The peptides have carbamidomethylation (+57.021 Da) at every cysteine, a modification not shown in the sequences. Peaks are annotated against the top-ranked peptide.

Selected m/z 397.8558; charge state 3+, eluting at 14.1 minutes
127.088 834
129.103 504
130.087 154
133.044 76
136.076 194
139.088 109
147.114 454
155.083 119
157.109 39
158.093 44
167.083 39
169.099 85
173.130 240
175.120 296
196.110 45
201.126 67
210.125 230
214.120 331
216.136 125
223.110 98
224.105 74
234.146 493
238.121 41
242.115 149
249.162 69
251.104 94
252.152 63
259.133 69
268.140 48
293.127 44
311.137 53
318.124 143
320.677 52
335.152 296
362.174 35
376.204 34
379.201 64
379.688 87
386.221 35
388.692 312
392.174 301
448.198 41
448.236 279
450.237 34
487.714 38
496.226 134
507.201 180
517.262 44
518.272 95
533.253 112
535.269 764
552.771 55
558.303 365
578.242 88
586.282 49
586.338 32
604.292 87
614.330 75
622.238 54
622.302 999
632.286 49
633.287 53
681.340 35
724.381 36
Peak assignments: {"y1": 175.12, "y2": 335.15, "y3": 392.17, "y4": 507.20, "y5": 578.24, "y8²⁺": 496.23, "y9²⁺": 552.77, "b2": 201.13, "b5": 614.33, "y1-H2O": 157.11, "y1-NH3": 158.09, "y2-NH3": 318.12, "y8-NH3²⁺": 487.71, "a2": 173.13, "a5": 586.34, "Imm-C(cam)": 133.04}
Best candidate: SLREQADGCR (prob. 99%)
PTMs: only the fixed ones | Calculated monoisotopic mass: 1190.5462 Da | Precursor mass error: -0.5 ppm | Bonds covered: 7 of 9 | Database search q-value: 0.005 | Taxon: Trichoplusia ni | Neutral mass: 1190.546 Da

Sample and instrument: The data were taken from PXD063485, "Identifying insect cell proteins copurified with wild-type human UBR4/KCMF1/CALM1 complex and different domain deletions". The sample originates from Trichoplusia ni. Sample details: strain: High Five cells; material: purified recombinant human UBR4/KCMF1/CALM1 complex with copurified insect proteins; extract: HisTrap affinity and size-exclusion purification. Proteolysis was carried out with trypsin. Recorded with HCD fragmentation (instrument: Orbitrap Exploris 480).